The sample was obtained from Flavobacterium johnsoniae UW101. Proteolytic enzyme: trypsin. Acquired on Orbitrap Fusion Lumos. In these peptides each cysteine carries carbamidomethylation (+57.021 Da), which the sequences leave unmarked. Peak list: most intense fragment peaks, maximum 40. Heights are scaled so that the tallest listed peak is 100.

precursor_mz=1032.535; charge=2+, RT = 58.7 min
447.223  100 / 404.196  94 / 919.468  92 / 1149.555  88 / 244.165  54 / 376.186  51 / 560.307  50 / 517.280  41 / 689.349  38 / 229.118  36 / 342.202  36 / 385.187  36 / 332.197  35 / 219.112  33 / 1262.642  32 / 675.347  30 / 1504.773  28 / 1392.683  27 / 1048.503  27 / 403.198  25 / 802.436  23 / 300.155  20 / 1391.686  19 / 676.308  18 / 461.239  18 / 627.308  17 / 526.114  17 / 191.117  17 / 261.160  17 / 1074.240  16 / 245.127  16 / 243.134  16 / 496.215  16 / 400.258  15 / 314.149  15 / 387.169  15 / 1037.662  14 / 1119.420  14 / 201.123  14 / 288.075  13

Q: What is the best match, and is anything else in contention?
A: IDIFALEITEPFSAICPK
Estimated confidence: 0.99
Other possibilities: none found

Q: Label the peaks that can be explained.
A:
y2	244.17
y3	404.20
y4	517.28
y6	675.35
y8	919.47
y9	1048.50
y10	1149.56
y11	1262.64
y12	1391.69
y13	1504.77
b2	229.12
b3	342.20
b5	560.31
b7	802.44
y3-NH3	387.17
a2	201.12
internal FA-CO	191.12
internal FA	219.11
internal LE	243.13
internal PF	245.13
internal IF	261.16
internal IFA	332.20
internal DIF	376.19
internal PFSA	403.20
internal DIFA	447.22
internal FALE	461.24
internal PFSAIC	676.31
y12 iso1	1392.68

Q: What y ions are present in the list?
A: y2, y3, y4, y6, y8, y9, y10, y11, y12 and y13.

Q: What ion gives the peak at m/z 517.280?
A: Assignment for m/z 517.280: y4, i.e. the last 4 residues (ICPK), charge 1+.